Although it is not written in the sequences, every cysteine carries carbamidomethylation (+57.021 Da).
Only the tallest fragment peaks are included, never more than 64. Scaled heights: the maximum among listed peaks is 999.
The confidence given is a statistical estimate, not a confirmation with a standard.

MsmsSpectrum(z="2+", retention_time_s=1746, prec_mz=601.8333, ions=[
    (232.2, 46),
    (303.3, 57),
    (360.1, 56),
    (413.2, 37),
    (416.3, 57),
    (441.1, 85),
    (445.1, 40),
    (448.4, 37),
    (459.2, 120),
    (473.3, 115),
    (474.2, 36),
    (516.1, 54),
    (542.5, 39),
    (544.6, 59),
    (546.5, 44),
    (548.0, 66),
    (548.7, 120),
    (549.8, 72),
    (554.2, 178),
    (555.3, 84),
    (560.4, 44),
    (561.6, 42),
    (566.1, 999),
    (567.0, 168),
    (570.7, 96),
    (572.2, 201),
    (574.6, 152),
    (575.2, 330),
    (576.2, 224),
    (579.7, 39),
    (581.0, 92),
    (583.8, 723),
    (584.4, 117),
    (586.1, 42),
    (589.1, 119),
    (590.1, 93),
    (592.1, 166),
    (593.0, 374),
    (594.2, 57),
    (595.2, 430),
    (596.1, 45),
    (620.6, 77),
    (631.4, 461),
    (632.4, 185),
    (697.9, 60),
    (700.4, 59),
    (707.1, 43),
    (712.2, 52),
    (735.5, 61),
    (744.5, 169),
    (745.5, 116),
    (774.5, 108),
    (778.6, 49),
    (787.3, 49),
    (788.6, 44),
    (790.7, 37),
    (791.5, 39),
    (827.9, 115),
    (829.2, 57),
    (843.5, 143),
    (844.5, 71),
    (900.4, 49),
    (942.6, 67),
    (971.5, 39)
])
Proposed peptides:
- EMVVIGTGLAGR (99%)
Formula: C51H91N15O16S
Precursor error: +2.6 ppm
Matched intensity: 32%
Cleavages seen: 8 of 11
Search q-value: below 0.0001
From protein: Mannose-1-phosphate guanyltransferase C-terminal domain-containing protein (B2M23_05975, A0AAC9QT40)
Protein positions: 3-14
Taxon: Eubacterium limosum
Neutral mass: 1201.652 Da
Residues whose order the peaks leave open: E1-M2, G6-T7, G11-R12
Peak assignments: y2+ 232.2, y3+ 303.3, y4+ 416.3, y5+ 473.3, y7+ 631.4, y8+ 744.5, y9+ 843.5, y10+ 942.6, b3+ 360.1, b4+ 459.2, b5+ 572.2, b9+ 900.4, b10+ 971.5, b4-H2O+ 441.1, b5-H2O+ 554.2, precursor-H2O++ 593.0, y5+ isotope 474.2, b5-H2O+ isotope 555.3, y7+ isotope 632.4, y9+ isotope 844.5

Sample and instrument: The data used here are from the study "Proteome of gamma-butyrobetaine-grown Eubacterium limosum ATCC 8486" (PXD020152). Sample source (organism): Eubacterium limosum. Sample details: strain: ATCC 8486; genome: CP019962.1; material: cells; treatment: gamma-butyrobetaine as growth substrate; dose: 50 mM; medium: defined anaerobic low salt medium. The sample was digested using trypsin. Instrument = Orbitrap Fusion. Low-resolution MS/MS; allow 0.5 m/z on fragment masses.